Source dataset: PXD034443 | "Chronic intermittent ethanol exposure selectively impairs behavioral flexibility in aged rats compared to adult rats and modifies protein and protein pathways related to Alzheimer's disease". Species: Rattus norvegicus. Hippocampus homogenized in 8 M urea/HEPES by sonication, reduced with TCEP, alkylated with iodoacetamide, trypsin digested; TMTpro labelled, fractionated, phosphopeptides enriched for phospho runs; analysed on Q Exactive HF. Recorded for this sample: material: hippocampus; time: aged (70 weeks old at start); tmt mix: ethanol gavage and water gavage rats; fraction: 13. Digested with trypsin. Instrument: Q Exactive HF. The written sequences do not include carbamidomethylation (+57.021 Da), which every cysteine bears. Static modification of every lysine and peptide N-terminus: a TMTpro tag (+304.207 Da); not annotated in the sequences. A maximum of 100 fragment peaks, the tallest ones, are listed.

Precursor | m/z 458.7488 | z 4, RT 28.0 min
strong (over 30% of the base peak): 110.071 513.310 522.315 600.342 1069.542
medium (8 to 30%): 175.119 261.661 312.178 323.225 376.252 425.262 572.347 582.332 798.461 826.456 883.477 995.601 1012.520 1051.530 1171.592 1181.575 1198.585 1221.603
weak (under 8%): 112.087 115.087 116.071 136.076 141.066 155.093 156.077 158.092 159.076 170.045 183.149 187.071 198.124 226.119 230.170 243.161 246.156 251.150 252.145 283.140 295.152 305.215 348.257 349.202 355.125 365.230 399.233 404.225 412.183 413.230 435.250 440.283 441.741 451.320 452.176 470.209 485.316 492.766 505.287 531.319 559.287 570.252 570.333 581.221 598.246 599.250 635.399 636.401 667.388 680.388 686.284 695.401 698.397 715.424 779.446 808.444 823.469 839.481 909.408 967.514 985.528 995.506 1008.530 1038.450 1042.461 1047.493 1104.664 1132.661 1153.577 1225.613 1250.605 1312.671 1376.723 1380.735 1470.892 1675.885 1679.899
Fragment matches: 522.32 y4, 600.34 b3, 110.07 Imm-H, 513.31 b2, 175.12 y1, 425.26 y3, 376.25 b1, 312.18 y2, 572.35 a3, 582.33 b3-H2O, 261.66 y4++, 295.15 y2-NH3, 505.29 y4-NH3, 226.12 internal PQ, 187.07 internal GE, 413.23 b5++, 485.32 a2, 305.22 whole tag, 441.74 b6++, 412.18 internal PQGE, 348.26 a1, 283.14 internal PQG, 158.09 y1-NH3, 251.15 internal LH, 598.25 internal PQGEGE, 198.12 internal PQ-CO, 349.20 b4++, 404.23 b5-H2O++, 112.09 Imm-R-NH3, 635.40 y5, 559.29 y10-H2O++, 159.08 internal GE-CO
Top hit: AHSPQGEGEIPLHR 99%
Modifications: only the fixed ones
Chemical formula: C73[13C]7H127N23[15N]2O24
Mass error: -0.0 ppm
Matched intensity: 54%
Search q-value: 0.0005
Protein match: SH3 and multiple ankyrin repeat domains protein 3 (Shank3, Q9JLU4)
Residues: 480-493
Protein's organism: Rattus norvegicus
Measured neutral mass: 1830.966 Da
Order taken from the database: E7-E9